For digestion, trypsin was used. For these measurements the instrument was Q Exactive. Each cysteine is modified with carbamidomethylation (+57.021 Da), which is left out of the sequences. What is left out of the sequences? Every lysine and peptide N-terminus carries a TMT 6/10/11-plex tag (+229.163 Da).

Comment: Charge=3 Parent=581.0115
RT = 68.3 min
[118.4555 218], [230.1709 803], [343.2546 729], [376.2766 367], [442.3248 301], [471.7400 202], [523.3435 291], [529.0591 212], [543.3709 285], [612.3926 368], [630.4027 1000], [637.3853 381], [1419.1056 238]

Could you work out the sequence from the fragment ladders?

The precursor, m/z 581.0115 with charge state 3+, has neutral mass 1740.013 Da.

The y series goes from the C-terminus, and its starting value is water plus a proton (19.018):
y1 376.2766: +357.2588 = K(+229.16)
y2 523.3435: +147.0669 = F
y3 637.3853: +114.0418 = N
The gap from the last y ion to the whole peptide (MH+) is 1103.63, which corresponds to an unresolved gap

b ions, from the N-terminus, starting at a proton (1.007):
b1 343.2546: +342.2473 = L/I with the terminal +229.16
b2 442.3248: +99.0702 = V
b3 543.3709: +101.0461 = T
b4 630.4027: +87.0318 = S

From b 630.4027, y 637.3853 and the neutral mass: 474.24 = an unresolved gap

Reading, N- to C-terminus: LVTS{474.24}NFK (unresolved stretches are given as masses). Leu and Ile weigh the same, so both are written L.

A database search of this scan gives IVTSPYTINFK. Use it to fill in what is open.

Gap 474.24 -> PYTI (474.248)
Calculated mass 1740.023 Da; observed 1740.013 Da.

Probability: 99%
Ions assigned: 230.17: cleaved tag, 343.25: b1, 376.28: y1, 442.32: b2, 523.34: y2, 543.37: b3, 612.39: b4-H2O, 630.40: b4, 637.39: y3